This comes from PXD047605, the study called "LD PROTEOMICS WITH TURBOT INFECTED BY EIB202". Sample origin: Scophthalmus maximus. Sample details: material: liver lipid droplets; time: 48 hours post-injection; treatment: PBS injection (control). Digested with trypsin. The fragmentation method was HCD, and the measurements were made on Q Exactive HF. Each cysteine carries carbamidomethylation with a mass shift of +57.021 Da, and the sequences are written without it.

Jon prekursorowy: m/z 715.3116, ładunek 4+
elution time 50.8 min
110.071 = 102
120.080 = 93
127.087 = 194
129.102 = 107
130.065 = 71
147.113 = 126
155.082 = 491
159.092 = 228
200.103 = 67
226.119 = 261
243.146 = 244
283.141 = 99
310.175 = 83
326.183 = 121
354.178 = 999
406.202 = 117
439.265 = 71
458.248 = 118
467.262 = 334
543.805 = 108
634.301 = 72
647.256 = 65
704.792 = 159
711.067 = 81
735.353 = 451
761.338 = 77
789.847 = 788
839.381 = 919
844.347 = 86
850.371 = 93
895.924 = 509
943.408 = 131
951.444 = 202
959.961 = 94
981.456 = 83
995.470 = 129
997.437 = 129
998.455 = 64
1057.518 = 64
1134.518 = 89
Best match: none found
Observed mass: 2857.217 Da